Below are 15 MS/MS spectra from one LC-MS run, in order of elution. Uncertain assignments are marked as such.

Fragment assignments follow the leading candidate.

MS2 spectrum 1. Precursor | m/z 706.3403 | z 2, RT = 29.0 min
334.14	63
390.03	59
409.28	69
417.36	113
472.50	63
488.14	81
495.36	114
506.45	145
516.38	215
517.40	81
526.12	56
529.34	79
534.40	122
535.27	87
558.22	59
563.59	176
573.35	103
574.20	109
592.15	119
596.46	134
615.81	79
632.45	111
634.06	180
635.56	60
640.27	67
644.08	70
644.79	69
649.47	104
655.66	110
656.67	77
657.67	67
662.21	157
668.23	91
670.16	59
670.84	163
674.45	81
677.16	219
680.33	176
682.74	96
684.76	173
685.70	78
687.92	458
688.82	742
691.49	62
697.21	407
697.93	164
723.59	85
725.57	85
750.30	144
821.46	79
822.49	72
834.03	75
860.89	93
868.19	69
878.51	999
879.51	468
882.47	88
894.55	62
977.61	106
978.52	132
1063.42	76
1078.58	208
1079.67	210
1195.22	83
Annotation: 649.47 y6 | 750.30 y7 +T | 821.46 y8 +A | 878.51 y9 +G | 977.61 y10 +V | 1078.58 y11 +T | 596.46 y12++ +I | 334.14 b3 +YGI | 534.40 b5 +TV | 1079.67 b11 | 417.36 b4-H2O | 516.38 b5-H2O | 573.35 b6-H2O | 506.45 a5 | 697.21 parent-H2O++ | 517.40 b5-H2O 13C | 879.51 y9 13C
Peptide call: YGITVGATNSDDAK [99%]

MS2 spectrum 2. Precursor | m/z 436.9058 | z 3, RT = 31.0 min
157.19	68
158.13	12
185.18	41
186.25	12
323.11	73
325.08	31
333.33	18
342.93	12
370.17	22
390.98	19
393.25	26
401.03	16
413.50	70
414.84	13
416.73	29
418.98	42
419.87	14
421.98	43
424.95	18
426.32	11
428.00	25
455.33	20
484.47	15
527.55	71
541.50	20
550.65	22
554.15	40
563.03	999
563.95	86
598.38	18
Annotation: 527.55 y9++ | 563.03 y10++ +A | 185.18 b2 +AI | 455.33 a5
Peptide call: AIANLSLHAENR [65%]; anything else [35%]

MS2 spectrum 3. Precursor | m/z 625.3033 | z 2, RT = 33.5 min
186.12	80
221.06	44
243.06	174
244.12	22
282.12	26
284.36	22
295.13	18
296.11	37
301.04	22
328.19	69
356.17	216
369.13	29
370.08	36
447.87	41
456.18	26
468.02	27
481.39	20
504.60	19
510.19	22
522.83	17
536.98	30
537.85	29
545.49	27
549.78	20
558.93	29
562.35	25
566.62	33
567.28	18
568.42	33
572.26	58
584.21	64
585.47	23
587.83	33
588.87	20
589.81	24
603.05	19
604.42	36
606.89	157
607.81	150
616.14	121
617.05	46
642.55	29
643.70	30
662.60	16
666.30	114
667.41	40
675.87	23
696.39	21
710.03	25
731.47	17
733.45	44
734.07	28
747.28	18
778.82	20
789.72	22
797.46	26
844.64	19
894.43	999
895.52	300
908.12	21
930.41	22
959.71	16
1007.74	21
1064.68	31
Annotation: 666.30 y6 | 797.46 y7 +M | 894.43 y8 +P | 186.12 b2 +NA | 243.06 b3 +G | 356.17 b4 +L | 584.21 b6 +PM | 567.28 b6-NH3 | 328.19 a4 | 616.14 parent-H2O++ | 667.41 y6 13C | 895.52 y8 13C
Peptide call: NAGLPMPVQHAD [99%]

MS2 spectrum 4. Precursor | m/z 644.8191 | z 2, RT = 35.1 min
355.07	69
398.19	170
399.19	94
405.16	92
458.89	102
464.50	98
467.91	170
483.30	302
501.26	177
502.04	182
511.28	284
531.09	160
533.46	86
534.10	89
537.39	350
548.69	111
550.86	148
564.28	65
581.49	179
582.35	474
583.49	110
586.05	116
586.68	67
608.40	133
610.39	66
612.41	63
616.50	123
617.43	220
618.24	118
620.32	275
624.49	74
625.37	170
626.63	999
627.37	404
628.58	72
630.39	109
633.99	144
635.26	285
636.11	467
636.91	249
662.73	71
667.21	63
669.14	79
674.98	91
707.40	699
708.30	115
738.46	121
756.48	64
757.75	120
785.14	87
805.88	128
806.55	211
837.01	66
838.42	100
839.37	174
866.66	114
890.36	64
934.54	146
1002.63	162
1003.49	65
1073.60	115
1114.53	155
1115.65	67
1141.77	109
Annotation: 707.40 y7 | 398.19 b4 | 511.28 b5 +I | 582.35 b6 +A | 1114.53 b12 | 564.28 b6-H2O | 839.37 b9-H2O | 483.30 a5 | 625.37 a7 | 636.11 parent-H2O++ | 583.49 b6 13C | 708.30 y7 13C | 1115.65 b12 13C
Peptide call: PDNAIAAM(+15.99)GGSLR [65%]; anything else [35%]

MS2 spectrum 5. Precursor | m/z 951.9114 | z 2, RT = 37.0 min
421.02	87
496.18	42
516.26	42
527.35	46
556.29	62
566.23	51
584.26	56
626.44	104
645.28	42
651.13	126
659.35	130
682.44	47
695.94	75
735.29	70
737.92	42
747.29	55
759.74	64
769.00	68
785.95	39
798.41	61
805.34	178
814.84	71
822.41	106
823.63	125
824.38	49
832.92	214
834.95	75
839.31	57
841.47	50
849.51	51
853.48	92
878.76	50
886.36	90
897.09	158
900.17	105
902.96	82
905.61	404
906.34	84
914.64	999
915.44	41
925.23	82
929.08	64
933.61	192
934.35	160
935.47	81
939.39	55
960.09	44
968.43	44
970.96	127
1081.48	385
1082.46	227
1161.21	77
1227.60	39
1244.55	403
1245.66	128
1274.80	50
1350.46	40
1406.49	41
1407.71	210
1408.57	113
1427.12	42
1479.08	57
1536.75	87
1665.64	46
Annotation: 496.18 y4 | 659.35 y5 +Y | 822.41 y6 +Y | 935.47 y7 +L | 853.48 b8 | 968.43 b9 +D | 1081.48 b10 +L | 1244.55 b11 +Y | 1407.71 b12 +Y | 1536.75 b13 +E | 832.92 b14++ +Q | 914.64 b15++ +Y | 805.34 y6-NH3 | 1227.60 b11-NH3 | 905.61 b15-H2O++ | 1082.46 b10 13C | 1245.66 b11 13C | 1408.57 b12 13C
Peptide call: HISAQDSNDLYYEQYG [99%]

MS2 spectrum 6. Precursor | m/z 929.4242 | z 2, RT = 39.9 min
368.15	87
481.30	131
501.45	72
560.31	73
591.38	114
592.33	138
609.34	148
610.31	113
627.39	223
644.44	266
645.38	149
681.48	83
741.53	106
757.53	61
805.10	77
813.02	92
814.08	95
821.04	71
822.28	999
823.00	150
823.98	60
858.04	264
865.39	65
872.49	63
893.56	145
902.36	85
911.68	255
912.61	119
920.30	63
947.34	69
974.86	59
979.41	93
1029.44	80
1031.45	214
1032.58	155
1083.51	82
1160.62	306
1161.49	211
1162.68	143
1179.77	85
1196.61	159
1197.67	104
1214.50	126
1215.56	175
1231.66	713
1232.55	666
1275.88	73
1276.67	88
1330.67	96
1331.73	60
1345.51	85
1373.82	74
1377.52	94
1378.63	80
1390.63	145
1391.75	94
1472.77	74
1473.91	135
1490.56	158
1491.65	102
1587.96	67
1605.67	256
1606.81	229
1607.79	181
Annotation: 368.15 y3 +DPH | 481.30 y4 +L | 644.44 y5 +Y | 757.53 y6 +I | 1031.45 y8 +C(+57.02)N | 1160.62 y9 +E | 1231.66 y10 +A | 1330.67 y11 +V | 822.28 y14++ +PNT | 627.39 b7 | 1377.52 b13 | 1490.56 b14 +L | 1605.67 b15 +D | 609.34 b7-H2O | 681.48 b8-NH3 | 1083.51 b11-H2O | 1196.61 b12-H2O | 1472.77 b14-H2O | 1587.96 b15-H2O | 1214.50 b12 or y10-NH3 | 645.38 y5 13C | 1032.58 y8 13C | 1161.49 y9 13C | 1197.67 b12-H2O 13C | 1232.55 y10 13C | 1331.73 y11 13C | 1378.63 b13 13C | 1491.65 b14 13C | 1606.81 b15 13C
Peptide call: GSAPNTVAEC(+57.02)NIYLDPH [99%]

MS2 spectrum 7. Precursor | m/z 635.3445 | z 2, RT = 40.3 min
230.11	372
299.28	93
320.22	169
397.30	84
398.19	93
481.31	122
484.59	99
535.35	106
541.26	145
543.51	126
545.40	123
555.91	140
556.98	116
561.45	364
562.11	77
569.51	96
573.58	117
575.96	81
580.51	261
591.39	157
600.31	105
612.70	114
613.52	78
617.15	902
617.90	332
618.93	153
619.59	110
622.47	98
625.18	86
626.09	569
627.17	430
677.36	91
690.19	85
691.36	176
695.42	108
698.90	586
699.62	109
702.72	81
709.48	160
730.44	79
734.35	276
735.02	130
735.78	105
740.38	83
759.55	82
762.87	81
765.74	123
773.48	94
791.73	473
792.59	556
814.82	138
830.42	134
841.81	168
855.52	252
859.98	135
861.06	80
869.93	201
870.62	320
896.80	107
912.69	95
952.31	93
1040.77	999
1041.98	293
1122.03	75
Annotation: 230.11 y2 +PN | 543.51 y6 | 830.42 y9 +SLS | 855.52 b10 | 912.69 b11 +G | 1040.77 b12 +Q | 397.30 y4-H2O | 398.19 y4-NH3 | 622.47 b7-H2O | 709.48 b8-H2O | 299.28 a4 | 626.09 parent-H2O++
Peptide call: VGAVLSLSGAGQPN [45%]; anything else [55%]

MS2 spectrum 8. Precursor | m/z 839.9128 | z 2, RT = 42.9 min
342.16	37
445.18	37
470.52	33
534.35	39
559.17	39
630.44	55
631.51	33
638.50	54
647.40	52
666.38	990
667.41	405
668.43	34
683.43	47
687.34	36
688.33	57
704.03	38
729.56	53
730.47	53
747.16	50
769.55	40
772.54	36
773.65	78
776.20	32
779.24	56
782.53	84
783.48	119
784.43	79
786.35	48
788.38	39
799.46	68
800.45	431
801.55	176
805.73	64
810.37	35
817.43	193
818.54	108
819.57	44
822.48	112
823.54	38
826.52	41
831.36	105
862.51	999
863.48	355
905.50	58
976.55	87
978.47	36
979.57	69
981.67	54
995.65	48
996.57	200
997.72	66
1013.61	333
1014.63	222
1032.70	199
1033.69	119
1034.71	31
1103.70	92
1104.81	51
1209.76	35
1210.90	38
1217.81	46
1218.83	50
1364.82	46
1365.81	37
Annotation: 342.16 y3 +HAD | 666.38 y6 +PVQ | 862.51 y8 +PV | 1032.70 y10 +GL | 1103.70 y11 +A | 1217.81 y12 +N | 1364.82 y13 +F | 647.40 b6 | 817.43 b8 +GL | 1013.61 b10 +PV | 1209.76 b12 +PV | 445.18 b4-NH3 | 630.44 b6-NH3 | 687.34 b7-NH3 | 799.46 b8-H2O | 800.45 b8-NH3 | 995.65 b10-H2O | 996.57 b10-NH3 | 667.41 y6 13C | 801.55 b8-NH3 13C | 818.54 b8 13C | 863.48 y8 13C | 997.72 b10-NH3 13C | 1033.69 y10 13C | 1104.81 y11 13C | 1365.81 y13 13C
Peptide call: NAEFNAGLPVPVQHAD [99%]

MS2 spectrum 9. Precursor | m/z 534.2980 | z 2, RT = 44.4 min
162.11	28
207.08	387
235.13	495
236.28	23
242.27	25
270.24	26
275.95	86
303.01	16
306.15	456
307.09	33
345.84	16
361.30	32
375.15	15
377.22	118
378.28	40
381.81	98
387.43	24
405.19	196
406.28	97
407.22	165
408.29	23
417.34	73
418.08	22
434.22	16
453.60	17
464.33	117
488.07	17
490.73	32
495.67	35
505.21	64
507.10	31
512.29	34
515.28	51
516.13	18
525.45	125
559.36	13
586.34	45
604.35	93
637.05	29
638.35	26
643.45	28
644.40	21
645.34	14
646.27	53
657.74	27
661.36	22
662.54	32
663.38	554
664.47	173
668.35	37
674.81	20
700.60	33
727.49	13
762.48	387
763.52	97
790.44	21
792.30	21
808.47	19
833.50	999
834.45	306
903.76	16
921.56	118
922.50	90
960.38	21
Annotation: 407.22 y3 +FIK | 464.33 y4 +G | 663.38 y6 +QA | 762.48 y7 +V | 381.81 y7++ | 833.50 y8 +A | 417.34 y8++ | 235.13 b2 +SF | 306.15 b3 +A | 405.19 b4 +V | 604.35 b6 +QA | 661.36 b7 +G | 808.47 b8 +F | 921.56 b9 +I | 242.27 y2-H2O | 515.28 b5-H2O | 586.34 b6-H2O | 643.45 b7-H2O | 790.44 b8-H2O | 207.08 a2 | 377.22 a4 | 525.45 parent-H2O++ | 408.29 y3 13C | 516.13 b5-H2O 13C | 664.47 y6 13C | 763.52 y7 13C | 834.45 y8 13C
Peptide call: SFAVQAGFIK [99%]

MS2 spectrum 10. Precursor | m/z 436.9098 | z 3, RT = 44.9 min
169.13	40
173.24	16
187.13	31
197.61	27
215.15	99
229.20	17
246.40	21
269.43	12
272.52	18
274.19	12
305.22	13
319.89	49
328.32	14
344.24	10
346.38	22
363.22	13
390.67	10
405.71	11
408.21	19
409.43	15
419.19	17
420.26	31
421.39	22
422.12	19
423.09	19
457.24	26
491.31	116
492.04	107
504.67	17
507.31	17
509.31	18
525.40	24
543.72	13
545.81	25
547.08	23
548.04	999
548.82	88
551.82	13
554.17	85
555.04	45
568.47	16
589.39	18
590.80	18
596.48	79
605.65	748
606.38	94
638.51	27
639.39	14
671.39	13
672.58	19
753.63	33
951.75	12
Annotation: 638.51 y5 | 319.89 y5++ | 753.63 y6 +D | 491.31 y8++ +DI | 548.04 y9++ +I | 605.65 y10++ +D | 215.15 b2 +VD | 596.48 y10-H2O++ | 187.13 a2 | 639.39 y5 13C
Peptide call: VDIDIDIQHLK [99%]

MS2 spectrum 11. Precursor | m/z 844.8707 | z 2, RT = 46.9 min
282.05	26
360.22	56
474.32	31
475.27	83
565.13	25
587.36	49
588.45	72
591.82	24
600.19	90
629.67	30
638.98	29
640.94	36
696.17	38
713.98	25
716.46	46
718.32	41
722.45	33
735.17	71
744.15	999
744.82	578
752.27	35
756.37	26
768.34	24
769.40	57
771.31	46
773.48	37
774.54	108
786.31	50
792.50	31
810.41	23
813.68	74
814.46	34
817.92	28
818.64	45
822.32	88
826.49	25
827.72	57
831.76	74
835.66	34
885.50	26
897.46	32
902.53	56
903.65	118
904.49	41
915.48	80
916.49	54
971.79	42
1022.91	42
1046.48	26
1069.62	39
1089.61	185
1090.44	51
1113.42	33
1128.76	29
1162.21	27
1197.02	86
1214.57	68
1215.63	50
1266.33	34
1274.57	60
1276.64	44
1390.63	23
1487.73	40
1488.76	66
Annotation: 360.22 y3 +GQR | 475.27 y4 +N(+0.98) | 588.45 y5 +L | 774.54 y7 +GE | 903.65 y8 +E | 1089.61 y9 +W | 1390.63 y11 +DW | 1487.73 y12 +P | 744.15 y12++ | 600.19 b5 | 786.31 b6 +W | 915.48 b7 +E | 1214.57 b10 +GEL | 756.37 y7-H2O | 885.50 y8-H2O | 282.05 b3-NH3 | 768.34 b6-H2O | 769.40 b6-NH3 | 897.46 b7-H2O | 904.49 y8 13C | 916.49 b7 13C | 1090.44 y9 13C | 1215.63 b10 13C
Peptide call: SNPDWWEGELN(+0.98)GQR [80%]; anything else [20%]

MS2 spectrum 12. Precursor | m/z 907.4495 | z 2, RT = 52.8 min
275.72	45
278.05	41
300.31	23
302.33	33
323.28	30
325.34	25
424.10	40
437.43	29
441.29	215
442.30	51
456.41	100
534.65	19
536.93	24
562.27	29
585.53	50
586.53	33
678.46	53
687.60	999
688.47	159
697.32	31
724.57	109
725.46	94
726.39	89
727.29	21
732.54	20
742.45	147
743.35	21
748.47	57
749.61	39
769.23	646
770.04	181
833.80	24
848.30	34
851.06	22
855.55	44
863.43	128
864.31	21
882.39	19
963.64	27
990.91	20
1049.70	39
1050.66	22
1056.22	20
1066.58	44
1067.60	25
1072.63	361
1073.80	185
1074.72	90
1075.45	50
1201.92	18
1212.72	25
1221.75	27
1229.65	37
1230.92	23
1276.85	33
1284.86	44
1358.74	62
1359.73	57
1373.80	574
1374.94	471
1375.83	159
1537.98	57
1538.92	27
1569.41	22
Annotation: 456.41 y4 | 585.53 y5 +E | 748.47 y6 +Y | 1072.63 y9 +PQV | 536.93 y9++ | 1276.85 y11 +GF | 1373.80 y12 +P | 687.60 y12++ | 769.23 y13++ +Y | 441.29 b3 +NYY | 742.45 b6 +PGF | 1066.58 b9 +PQV | 1229.65 b10 +Y | 1358.74 b11 +E | 863.43 b14++ +PLR | 724.57 b6-H2O | 1049.70 b9-NH3 | 1212.72 b10-NH3 | 442.30 b3 13C | 743.35 b6 13C | 1050.66 b9-NH3 13C | 1067.60 b9 13C | 1073.80 y9 13C | 1359.73 b11 13C | 1374.94 y12 13C
Peptide call: NYYPGFPQVYEPLRA [99%]

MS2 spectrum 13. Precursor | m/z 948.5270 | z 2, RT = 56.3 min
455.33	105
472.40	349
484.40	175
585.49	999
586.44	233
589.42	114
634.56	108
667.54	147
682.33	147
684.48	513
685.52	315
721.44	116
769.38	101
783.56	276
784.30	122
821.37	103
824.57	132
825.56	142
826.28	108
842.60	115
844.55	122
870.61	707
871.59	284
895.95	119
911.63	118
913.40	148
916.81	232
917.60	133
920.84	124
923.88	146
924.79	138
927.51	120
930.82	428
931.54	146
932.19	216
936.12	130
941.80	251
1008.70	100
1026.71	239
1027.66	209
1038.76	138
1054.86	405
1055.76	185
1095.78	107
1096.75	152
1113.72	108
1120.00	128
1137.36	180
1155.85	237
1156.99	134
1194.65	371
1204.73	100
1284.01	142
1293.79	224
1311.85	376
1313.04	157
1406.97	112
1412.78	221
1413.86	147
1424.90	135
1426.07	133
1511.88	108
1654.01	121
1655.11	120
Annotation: 472.40 y4 | 585.49 y5 +I | 684.48 y6 +V | 783.56 y7 +V | 870.61 y8 +S | 941.80 y9 +A | 1054.86 y10 +L | 1155.85 y11 +T | 1284.01 y12 +Q | 1412.78 y13 +E | 1511.88 y14 +V | 484.40 b5 | 842.60 b8 +EQT | 1026.71 b10 +LA | 1113.72 b11 +S | 1311.85 b13 +VV | 1424.90 b14 +I | 455.33 y4-NH3 | 667.54 y6-NH3 | 824.57 b8-H2O | 825.56 b8-NH3 | 1008.70 b10-H2O | 1095.78 b11-H2O | 1096.75 b11-NH3 | 1293.79 b13-H2O | 1406.97 b14-H2O | 586.44 y5 13C | 871.59 y8 13C | 1055.76 y10 13C | 1156.99 y11 13C | 1313.04 b13 13C | 1413.86 y13 13C | 1426.07 b14 13C
Peptide call: GDVLVEQTLASVVINNPK [99%]

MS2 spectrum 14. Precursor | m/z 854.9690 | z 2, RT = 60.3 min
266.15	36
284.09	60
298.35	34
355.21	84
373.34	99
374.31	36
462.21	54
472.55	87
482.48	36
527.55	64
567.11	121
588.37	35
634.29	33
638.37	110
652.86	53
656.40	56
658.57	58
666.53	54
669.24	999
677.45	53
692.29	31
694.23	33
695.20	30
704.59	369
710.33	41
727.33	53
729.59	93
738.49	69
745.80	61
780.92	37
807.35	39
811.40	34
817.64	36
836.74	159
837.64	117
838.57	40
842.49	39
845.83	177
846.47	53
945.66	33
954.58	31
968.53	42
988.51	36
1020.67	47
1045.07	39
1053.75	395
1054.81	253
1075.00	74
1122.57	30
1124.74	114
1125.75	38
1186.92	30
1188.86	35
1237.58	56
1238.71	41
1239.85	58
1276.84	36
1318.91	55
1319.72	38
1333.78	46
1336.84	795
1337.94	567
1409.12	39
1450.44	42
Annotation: 472.55 y4 | 658.57 y5 +W | 729.59 y6 +A | 1053.75 y9 +PNI | 527.55 y9++ | 1124.74 y10 +A | 1239.85 y11 +D | 1336.84 y12 +P | 669.24 y12++ | 704.59 y13++ +A | 656.40 b7 | 1237.58 b12 | 355.21 b4-H2O | 638.37 b7-H2O | 373.34 y3 or b4 | 845.83 parent-H2O++ | 1054.81 y9 13C | 1125.75 y10 13C | 1238.71 b12 13C | 1337.94 y12 13C
Peptide call: EATAPDAPNIAWVLLK [99%]

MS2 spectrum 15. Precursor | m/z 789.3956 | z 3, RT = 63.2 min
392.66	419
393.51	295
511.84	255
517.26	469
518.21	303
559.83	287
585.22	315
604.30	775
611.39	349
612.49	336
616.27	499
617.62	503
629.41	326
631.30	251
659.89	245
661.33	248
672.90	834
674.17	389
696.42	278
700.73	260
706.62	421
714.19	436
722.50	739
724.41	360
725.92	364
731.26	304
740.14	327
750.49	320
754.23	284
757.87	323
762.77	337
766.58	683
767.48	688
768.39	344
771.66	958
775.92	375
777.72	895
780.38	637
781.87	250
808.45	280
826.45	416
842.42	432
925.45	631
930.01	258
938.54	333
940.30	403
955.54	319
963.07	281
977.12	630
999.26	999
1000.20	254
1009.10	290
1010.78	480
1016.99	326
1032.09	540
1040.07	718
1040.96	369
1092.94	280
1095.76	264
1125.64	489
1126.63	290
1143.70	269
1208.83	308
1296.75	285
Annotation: 517.26 y4 | 706.62 y13++ | 940.30 y18++ | 1040.07 y20++ +AE | 826.45 b8 | 955.54 b9 +E | 1125.64 b11 +GL | 925.45 b18++ | 999.26 b19++ +F | 808.45 b8-H2O | 661.33 b13-H2O++ | 1126.63 b11 13C
Peptide call: TWAEGPALEGLVDNEPGLFTIH [85%]; anything else [15%]

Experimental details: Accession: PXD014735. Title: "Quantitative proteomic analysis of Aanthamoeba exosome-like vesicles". The sample was taken from Acanthamoeba castellanii. Experimental condition: strain: ATCC 30010; material: extracellular vesicles from culture supernatant; medium: PYG medium (proteose peptone yeast extract glucose); extract: exosome-like vesicle protein, trypsin digest, desalted. Digestion enzyme: trypsin. Data were collected with CID fragmentation on LTQ Orbitrap. Fragment masses are of low resolution, good to about 0.5 m/z.